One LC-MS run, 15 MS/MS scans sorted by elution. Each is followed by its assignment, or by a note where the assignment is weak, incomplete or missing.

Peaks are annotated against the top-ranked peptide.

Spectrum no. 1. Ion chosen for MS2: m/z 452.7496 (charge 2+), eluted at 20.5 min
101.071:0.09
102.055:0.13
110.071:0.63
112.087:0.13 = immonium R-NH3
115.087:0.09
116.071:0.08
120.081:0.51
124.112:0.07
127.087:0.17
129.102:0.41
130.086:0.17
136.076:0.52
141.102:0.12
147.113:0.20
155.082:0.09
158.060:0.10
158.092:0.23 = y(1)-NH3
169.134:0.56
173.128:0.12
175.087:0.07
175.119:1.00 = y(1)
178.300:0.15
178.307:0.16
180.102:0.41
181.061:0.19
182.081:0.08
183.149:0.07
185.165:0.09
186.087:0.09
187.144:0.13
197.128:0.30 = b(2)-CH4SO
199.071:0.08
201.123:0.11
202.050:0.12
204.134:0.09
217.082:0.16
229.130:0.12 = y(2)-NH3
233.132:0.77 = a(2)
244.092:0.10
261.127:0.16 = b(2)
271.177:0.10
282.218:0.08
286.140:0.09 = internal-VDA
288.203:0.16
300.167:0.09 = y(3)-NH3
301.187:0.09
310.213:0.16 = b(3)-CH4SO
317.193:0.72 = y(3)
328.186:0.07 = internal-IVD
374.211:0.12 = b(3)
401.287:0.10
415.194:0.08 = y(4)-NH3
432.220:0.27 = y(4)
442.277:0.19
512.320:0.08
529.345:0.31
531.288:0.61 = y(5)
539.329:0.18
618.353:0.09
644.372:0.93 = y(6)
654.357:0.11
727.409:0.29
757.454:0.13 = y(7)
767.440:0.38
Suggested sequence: M(+15.99)LIVDAAR (high)

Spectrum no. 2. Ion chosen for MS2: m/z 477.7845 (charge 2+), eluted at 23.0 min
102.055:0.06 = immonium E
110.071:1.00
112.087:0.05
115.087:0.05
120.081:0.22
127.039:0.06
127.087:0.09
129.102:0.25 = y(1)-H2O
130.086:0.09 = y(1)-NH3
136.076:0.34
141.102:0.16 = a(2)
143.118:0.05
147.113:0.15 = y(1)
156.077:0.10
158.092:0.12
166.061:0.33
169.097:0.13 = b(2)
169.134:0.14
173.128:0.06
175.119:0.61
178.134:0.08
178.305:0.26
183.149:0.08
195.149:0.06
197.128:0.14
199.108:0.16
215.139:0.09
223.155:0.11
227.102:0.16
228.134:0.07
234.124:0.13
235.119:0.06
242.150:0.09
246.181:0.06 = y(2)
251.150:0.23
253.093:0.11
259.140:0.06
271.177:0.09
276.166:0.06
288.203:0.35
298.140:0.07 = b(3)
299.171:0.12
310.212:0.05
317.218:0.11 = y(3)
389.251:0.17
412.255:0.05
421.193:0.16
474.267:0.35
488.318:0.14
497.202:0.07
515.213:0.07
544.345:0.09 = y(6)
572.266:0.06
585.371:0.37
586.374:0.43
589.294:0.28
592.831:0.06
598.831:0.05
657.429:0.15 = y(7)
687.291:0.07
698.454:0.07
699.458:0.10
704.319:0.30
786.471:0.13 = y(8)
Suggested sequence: APELGAVAVK (fairly high)

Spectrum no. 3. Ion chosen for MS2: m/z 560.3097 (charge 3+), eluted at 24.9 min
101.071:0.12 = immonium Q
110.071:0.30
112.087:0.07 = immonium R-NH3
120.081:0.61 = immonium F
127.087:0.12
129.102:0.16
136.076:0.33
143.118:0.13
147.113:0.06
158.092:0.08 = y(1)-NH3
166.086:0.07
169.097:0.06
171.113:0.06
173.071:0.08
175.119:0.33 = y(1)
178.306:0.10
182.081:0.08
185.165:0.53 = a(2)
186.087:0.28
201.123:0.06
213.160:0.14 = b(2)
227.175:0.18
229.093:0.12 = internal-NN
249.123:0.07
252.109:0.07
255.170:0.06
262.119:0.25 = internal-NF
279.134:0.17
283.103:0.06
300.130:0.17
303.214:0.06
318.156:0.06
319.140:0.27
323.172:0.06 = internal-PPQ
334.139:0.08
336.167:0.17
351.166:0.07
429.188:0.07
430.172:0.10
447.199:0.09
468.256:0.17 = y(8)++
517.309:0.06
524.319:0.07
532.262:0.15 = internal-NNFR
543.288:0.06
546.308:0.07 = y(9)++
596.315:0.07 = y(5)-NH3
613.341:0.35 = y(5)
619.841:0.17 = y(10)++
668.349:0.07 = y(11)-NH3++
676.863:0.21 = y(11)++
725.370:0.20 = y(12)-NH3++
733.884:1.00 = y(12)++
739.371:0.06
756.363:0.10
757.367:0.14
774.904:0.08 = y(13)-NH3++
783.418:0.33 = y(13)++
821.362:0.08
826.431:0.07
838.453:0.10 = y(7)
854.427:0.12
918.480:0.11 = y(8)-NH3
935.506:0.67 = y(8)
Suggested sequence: IVNNFRPPQPLNNR (high)

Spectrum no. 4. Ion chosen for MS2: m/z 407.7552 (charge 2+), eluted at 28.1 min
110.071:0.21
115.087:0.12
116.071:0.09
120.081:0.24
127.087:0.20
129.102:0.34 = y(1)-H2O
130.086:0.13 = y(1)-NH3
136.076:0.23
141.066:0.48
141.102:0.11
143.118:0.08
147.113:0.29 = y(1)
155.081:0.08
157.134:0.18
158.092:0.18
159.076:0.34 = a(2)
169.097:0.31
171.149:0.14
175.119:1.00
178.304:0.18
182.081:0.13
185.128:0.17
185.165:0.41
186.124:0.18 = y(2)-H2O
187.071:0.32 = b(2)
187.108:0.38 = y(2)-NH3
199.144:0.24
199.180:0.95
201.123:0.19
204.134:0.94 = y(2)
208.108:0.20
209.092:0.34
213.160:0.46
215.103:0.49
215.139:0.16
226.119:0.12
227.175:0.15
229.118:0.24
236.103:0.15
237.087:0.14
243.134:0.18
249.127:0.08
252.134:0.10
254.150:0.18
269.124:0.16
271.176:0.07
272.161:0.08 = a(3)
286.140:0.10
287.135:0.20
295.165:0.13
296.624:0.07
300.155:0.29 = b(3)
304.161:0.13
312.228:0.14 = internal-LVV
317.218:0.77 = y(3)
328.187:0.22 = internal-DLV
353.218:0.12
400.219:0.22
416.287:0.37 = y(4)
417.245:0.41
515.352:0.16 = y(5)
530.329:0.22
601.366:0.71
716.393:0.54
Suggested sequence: ADLVVLGK (high)

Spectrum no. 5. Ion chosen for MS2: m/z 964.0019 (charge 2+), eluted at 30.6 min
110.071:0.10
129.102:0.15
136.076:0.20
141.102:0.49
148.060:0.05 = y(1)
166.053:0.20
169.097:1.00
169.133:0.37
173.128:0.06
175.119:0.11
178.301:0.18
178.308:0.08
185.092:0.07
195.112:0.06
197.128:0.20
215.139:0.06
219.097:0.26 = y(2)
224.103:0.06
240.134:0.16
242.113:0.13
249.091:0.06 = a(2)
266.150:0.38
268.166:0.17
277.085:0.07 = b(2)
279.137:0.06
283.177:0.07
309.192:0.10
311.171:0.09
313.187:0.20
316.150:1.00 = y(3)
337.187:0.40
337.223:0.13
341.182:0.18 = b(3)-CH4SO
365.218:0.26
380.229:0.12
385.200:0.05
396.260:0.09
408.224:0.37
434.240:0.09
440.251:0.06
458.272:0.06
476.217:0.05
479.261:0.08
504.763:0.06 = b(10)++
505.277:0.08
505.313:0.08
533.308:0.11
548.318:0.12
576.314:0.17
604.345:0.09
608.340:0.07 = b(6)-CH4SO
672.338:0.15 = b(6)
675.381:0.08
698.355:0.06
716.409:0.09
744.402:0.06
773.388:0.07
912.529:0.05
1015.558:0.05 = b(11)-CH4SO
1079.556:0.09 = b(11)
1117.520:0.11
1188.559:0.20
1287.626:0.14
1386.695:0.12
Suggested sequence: M(+15.99)EKPVAPPAAAPAPAPVPAE (fairly high)

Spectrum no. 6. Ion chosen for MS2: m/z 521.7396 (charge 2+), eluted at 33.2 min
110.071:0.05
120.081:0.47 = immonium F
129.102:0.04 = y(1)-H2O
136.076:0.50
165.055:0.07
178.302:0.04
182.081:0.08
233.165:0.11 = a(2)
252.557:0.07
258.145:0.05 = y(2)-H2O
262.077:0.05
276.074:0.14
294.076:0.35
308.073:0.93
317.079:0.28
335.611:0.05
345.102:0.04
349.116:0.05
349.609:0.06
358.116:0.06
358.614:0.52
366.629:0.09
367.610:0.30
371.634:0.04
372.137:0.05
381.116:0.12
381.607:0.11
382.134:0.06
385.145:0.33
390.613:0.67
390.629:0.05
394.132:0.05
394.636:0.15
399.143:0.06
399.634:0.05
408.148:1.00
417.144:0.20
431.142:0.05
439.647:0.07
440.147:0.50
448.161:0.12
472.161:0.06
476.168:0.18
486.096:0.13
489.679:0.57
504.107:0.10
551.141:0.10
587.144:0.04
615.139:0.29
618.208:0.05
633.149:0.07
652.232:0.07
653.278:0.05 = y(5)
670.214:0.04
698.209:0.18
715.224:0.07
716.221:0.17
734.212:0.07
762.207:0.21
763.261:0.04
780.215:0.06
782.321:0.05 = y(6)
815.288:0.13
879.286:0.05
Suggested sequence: LFEFDDEK (fairly high)

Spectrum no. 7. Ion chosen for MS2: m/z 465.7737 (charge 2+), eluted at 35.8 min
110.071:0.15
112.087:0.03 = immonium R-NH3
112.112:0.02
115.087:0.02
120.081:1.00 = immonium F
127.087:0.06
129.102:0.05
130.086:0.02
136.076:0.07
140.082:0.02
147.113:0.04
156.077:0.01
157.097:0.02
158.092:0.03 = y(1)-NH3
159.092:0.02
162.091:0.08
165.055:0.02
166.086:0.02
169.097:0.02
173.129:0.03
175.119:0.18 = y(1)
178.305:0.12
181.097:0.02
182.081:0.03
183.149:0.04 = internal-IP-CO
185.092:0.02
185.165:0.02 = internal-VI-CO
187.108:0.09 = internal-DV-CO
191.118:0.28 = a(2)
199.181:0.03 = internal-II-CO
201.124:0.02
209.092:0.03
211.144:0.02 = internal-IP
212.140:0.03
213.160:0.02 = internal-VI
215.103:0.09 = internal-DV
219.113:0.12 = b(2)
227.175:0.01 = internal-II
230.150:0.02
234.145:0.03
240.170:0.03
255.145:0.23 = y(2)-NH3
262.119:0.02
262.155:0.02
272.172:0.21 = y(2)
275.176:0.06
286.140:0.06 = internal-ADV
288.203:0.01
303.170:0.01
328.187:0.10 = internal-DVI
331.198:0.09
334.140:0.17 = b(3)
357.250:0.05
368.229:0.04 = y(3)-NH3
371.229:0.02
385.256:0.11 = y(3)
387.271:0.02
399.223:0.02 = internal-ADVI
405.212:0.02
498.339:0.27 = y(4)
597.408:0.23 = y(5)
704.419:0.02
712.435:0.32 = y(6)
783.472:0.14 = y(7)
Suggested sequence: FADVIIPR (high)

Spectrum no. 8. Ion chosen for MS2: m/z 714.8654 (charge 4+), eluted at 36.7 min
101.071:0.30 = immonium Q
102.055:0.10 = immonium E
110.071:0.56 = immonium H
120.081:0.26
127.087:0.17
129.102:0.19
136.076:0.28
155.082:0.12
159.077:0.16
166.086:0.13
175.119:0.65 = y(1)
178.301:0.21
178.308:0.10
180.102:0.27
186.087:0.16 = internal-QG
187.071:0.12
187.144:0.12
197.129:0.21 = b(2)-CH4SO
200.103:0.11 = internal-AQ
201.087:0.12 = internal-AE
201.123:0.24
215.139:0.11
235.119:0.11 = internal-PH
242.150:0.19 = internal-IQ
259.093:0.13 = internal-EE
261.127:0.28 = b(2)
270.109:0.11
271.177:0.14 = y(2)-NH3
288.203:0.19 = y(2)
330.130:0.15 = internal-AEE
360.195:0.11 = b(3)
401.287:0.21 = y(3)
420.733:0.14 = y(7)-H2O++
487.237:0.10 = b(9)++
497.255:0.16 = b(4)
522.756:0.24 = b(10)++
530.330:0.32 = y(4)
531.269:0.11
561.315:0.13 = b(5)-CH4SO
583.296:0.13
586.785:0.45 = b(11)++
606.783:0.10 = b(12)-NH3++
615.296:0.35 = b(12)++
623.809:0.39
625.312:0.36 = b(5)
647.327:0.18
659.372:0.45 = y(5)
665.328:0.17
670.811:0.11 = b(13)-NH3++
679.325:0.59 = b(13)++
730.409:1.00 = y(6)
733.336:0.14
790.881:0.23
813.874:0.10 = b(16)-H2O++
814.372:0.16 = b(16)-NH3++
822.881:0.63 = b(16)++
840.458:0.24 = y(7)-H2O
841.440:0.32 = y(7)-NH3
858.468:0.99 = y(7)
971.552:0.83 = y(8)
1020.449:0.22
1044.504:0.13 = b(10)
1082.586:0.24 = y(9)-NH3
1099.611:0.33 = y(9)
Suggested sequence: IM(+15.99)VHQPHGGAQGQATDIQIQAEEILR (high)

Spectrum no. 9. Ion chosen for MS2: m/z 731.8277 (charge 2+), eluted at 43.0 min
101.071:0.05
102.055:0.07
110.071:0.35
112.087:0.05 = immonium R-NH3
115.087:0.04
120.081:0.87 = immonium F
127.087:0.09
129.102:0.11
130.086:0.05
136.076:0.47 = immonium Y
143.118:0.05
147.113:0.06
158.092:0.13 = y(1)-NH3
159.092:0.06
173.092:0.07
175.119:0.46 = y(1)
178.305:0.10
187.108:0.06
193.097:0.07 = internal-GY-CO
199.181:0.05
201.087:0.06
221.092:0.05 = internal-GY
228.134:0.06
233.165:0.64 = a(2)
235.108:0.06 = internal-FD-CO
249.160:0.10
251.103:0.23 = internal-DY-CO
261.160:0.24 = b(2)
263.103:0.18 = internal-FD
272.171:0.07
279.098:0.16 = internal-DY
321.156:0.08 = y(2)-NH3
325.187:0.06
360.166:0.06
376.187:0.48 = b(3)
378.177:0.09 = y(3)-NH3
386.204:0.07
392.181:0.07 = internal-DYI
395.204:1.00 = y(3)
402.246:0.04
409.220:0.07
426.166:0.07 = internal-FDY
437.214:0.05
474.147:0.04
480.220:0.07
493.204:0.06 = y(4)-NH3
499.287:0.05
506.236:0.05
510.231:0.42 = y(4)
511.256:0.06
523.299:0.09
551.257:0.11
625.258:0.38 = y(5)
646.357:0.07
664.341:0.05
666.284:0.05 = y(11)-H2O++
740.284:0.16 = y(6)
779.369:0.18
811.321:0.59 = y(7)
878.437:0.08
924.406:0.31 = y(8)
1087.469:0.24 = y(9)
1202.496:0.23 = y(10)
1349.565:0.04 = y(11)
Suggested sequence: LFDYIADDDGYR (high)

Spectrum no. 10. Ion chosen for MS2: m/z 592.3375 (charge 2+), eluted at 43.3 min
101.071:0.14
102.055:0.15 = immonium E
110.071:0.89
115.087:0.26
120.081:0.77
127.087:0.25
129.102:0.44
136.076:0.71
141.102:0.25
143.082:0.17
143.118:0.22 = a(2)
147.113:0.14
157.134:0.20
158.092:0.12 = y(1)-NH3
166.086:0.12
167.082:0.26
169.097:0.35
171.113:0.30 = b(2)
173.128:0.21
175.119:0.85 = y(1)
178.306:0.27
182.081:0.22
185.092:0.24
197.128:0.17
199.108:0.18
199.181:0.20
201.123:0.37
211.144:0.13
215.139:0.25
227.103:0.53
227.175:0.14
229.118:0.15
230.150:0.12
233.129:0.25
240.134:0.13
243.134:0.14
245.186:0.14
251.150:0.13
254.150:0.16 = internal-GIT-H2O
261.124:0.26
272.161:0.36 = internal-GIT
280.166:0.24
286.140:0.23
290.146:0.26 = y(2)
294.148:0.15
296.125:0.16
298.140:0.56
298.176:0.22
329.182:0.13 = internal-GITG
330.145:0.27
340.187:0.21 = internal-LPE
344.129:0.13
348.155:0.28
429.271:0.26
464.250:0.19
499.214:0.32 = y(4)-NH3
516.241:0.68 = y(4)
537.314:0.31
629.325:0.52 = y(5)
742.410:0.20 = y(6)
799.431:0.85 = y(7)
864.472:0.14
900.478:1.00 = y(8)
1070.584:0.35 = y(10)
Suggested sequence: IGITGILPEDR (high)

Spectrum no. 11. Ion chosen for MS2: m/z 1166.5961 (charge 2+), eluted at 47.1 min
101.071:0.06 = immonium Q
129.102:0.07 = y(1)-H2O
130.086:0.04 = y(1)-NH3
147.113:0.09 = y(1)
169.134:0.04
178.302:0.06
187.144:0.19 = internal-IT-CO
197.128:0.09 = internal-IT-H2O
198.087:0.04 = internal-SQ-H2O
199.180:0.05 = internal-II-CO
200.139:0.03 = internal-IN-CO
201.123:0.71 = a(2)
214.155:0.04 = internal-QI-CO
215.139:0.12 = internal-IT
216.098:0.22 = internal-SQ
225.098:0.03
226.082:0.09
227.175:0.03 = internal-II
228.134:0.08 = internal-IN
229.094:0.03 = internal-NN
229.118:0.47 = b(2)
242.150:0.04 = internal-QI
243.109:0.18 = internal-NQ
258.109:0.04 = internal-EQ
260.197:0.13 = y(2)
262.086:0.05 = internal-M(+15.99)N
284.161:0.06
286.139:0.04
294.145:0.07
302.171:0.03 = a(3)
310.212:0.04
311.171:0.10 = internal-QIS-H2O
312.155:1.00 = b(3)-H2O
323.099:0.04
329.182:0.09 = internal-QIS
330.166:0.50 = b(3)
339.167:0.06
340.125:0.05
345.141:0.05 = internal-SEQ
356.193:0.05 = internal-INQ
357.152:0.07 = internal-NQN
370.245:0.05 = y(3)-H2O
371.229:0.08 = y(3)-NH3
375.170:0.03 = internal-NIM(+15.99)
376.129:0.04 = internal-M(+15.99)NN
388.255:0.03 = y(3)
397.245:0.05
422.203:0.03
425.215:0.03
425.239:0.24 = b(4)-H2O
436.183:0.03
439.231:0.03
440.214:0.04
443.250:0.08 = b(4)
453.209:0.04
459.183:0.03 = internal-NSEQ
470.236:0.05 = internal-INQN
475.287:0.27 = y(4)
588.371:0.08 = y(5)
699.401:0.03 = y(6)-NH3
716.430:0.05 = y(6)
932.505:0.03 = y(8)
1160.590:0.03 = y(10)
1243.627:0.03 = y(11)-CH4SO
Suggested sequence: DITIINQNIM(+15.99)NNSEQISQIK (high)

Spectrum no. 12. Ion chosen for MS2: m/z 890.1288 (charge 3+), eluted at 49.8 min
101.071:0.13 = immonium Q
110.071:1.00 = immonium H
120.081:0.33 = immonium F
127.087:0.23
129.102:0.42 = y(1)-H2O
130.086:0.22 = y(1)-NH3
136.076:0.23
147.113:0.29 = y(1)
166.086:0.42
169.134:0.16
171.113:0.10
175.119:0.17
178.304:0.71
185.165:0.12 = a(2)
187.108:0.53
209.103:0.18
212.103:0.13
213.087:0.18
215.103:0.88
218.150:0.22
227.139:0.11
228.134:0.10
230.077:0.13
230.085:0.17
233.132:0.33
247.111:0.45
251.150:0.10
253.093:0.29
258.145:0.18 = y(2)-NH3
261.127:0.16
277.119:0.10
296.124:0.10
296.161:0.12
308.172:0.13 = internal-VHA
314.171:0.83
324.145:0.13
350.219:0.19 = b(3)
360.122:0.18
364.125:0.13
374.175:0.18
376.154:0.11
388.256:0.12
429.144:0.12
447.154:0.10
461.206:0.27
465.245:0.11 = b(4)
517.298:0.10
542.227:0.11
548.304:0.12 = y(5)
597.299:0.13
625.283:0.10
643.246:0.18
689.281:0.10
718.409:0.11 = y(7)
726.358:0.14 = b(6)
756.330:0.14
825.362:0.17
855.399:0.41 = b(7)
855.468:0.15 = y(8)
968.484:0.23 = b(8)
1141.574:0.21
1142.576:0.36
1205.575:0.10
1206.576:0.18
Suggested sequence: VLHDNFEIVQGLM(+15.99)TTVHAVTATQK (fairly high)

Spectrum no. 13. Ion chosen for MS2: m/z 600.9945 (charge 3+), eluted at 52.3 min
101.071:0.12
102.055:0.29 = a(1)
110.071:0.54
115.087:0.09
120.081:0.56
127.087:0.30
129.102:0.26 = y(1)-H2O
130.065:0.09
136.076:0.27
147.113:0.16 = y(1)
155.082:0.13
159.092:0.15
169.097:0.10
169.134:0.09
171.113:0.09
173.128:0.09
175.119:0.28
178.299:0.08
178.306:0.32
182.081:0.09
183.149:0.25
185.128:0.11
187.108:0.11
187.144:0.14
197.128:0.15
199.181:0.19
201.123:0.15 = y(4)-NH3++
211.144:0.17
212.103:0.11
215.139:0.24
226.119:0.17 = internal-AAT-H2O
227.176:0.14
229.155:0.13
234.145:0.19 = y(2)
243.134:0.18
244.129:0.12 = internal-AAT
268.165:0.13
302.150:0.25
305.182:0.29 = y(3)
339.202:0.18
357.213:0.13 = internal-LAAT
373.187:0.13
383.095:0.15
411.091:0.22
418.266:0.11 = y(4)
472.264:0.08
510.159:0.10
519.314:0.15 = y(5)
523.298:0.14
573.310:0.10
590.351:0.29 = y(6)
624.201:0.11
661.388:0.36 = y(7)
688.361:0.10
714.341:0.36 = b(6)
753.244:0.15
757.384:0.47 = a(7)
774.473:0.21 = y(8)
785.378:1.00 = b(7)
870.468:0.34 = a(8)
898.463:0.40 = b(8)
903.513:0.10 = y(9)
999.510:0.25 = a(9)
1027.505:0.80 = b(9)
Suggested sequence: ERLEEGALELAATIASK (high)

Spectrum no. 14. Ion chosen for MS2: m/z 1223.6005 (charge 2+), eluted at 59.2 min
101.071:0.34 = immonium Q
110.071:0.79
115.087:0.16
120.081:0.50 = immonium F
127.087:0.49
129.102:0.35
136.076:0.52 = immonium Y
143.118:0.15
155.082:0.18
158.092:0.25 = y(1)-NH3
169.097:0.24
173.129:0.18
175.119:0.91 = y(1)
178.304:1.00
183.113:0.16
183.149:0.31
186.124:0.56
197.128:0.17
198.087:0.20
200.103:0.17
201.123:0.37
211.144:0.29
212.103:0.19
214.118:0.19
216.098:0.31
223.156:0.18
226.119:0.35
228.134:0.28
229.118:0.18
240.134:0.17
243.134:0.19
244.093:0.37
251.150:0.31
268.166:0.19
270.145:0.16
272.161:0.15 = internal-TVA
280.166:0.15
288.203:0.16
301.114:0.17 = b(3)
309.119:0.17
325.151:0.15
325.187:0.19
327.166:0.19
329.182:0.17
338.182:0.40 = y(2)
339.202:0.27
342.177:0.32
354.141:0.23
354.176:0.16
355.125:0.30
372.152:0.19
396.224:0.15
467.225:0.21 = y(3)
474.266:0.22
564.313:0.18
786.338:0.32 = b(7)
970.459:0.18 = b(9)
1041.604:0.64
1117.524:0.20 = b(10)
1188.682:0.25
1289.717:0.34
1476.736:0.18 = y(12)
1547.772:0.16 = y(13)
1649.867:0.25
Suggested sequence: GDQDRVDLAFVSTVAYLEEYR (fairly high)

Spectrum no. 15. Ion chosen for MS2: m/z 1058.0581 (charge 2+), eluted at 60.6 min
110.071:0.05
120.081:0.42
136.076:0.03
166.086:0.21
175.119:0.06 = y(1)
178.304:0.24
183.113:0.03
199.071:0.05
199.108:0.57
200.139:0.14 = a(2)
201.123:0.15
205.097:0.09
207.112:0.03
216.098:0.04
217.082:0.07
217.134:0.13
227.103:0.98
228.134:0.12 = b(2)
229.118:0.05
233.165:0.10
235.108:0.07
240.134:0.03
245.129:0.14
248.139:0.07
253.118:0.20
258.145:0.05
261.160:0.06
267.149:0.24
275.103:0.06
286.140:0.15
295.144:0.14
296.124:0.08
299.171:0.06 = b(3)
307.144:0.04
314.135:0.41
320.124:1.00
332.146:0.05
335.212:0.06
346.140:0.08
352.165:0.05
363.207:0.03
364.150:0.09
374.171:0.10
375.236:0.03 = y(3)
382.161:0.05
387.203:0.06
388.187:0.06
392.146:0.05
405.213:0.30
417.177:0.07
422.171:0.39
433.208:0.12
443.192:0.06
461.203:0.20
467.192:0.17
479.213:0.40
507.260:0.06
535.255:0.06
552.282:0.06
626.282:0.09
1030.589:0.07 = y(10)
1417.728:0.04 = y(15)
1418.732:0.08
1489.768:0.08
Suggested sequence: NIASQLAGGASDLAASLAELSR (low)

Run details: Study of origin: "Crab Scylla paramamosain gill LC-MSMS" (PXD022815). This sample is of Scylla paramamosain origin. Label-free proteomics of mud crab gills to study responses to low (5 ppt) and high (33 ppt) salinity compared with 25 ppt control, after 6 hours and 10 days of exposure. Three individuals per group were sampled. Gill proteins extracted with 8 M urea and sonication, cleaned up, separated by SDS-PAGE in five fractions, in-gel trypsin digestion, fractions pooled; C18 nanoLC with 194 min gradient on Orbitrap Fusion Lumos, DDA HCD; MaxQuant LFQ. Digestion protease: trypsin. Data were collected with HCD fragmentation on Orbitrap Fusion Lumos.